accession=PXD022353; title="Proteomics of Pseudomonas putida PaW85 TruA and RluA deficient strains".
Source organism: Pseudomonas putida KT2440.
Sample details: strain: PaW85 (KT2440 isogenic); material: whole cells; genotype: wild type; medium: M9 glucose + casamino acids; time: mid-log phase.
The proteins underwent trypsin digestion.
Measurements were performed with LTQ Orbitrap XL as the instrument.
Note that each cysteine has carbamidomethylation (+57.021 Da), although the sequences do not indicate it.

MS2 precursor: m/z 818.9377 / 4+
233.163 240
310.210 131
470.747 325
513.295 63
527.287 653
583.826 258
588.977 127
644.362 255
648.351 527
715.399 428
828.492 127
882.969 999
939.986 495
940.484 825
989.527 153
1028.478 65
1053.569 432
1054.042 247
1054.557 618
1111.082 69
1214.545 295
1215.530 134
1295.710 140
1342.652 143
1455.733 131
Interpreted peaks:
233.16,a2
310.21,internal PLV
470.75,b8++
527.29,b9++
583.83,b10++
588.98,y16+++
644.36,b17+++
648.35,b11++
882.97,y16++
939.99,y17++
940.48,b8
989.53,y18++
1028.48,y9
1053.57,b9
1054.04,y19++
1214.55,y11
1295.71,b11
1342.65,y12
1455.73,y13
Peptide: LFKDHDLALLEVNPLVIKADGDLHCLDAK (very likely, 90%)
Modifications: only the fixed ones; Chemical formula: C147H238N38O44S; Monoisotopic mass: 3271.7275 Da; Mass error: -1.8 ppm; Stretches of unproven order: L1-A8, P14-V16, A19-D20, G21-K29